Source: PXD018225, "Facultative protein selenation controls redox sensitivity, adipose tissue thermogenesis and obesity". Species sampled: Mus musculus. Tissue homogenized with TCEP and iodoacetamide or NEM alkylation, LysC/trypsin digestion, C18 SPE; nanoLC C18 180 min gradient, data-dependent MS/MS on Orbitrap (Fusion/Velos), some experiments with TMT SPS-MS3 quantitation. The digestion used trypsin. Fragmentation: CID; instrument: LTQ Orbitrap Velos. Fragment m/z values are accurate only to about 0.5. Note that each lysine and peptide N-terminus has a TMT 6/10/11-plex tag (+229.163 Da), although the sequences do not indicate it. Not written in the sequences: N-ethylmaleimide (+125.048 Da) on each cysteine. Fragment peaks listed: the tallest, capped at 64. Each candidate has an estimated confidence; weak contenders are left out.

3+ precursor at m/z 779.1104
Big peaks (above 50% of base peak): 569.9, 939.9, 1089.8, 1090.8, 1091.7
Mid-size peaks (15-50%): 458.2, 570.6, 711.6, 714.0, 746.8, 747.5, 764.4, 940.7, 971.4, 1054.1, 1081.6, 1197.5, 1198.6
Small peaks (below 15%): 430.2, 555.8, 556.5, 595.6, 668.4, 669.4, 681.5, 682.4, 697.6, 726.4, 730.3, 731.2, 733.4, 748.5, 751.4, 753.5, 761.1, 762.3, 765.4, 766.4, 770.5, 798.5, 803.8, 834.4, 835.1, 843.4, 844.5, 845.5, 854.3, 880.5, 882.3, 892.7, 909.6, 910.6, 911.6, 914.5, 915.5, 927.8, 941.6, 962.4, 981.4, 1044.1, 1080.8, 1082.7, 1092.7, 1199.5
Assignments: 430.2: a1, 458.2: b1, 569.9: b5^2+, 668.4: b3, 669.4: b3 isotope, 711.6: b7^2+, 730.3: y6, 731.2: y6 isotope, 746.8: b8^2+, 803.8: b9^2+, 834.4: y12^2+, 843.4: y7, 844.5: y7 isotope, 854.3: b10^2+, 914.5: y8, 915.5: y8 isotope, 939.9: y14^2+, 971.4: b12^2+, 1081.6: b14^2+, 1197.5: y10
Best candidate: CPLLKPWALTFSYGR [0.99]
PTMs: only the fixed ones; Explained intensity: 40%; Cleavages seen: 9 of 14; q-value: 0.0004; Residues whose order the peaks leave open: P2-L3, L4-K5, P6-W7, F11-S12, Y13-G14